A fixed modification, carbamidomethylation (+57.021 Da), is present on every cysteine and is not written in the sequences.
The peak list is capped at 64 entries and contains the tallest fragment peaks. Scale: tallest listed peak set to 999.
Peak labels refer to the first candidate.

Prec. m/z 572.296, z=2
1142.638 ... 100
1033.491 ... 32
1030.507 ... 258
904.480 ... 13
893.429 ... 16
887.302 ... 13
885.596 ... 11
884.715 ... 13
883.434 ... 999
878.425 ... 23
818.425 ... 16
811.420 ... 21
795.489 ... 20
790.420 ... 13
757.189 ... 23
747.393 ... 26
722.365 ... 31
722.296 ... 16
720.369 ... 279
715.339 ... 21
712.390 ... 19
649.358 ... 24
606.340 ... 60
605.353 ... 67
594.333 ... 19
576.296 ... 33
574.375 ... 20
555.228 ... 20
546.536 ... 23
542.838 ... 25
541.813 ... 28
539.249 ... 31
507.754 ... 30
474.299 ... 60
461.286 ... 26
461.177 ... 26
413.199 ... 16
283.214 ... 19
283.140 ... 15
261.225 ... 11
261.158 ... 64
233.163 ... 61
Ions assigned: a2 (233.163) | b2 (261.158) | y3 (474.299) | b4 (539.249) | y4 (605.353) | y5 (720.369) | y6 (883.434) | y7 (1030.507)
Best hit: IFYDMK[+72.0211]VR [0.75]
Neutral mass: 1142.577 Da

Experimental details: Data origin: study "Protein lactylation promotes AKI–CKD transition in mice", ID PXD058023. The origin of the sample is Mus musculus. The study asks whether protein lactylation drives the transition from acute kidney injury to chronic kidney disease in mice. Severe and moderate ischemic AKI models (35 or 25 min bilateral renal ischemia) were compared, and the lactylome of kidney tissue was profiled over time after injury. Sample details: material: kidney. Protease: trypsin. Measurements were performed with timsTOF Pro as the instrument. Multiply charged fragments may be listed at their singly charged m/z, since the data were charge-deconvoluted.